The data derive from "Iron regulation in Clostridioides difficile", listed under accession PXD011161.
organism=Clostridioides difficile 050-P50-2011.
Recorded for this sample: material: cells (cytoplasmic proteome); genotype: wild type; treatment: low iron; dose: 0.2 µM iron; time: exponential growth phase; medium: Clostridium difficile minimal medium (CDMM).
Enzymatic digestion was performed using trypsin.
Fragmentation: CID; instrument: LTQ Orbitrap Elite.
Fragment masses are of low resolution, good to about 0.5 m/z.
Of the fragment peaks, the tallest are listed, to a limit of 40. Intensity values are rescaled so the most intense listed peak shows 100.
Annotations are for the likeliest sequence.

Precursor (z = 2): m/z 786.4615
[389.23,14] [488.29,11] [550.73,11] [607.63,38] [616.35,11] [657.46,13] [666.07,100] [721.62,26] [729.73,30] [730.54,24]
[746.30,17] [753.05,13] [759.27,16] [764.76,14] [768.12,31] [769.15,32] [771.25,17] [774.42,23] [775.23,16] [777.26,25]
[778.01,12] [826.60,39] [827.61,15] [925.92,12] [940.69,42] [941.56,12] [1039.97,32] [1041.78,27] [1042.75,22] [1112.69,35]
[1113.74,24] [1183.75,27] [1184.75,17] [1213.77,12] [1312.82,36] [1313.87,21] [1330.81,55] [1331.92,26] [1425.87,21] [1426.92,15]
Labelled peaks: y_4 at 488.29, y_5 at 616.35, y_7 at 826.60, y_8 at 940.69, y_9 at 1041.78, y_10 at 1112.69, y_11 at 1183.75, y_12 at 1330.81, y_12^2+ at 666.07, b_3 at 389.23, b_7 at 746.30, b_11 at 1213.77, b_11^2+ at 607.63, b_12 at 1312.82, b_13 at 1425.87, y_6 or y_13^2+ at 729.73, y_7 isotope at 827.61, y_8 isotope at 941.56, y_9 isotope at 1042.75, y_10 isotope at 1113.74, y_11 isotope at 1184.75, b_12 isotope at 1313.87, y_12 isotope at 1331.92, b_13 isotope at 1426.92
Best match: IQFAATNPIKEVLK
Confidence: confident
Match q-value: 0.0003
Residues whose order the peaks leave open: I1-Q2, P8-I9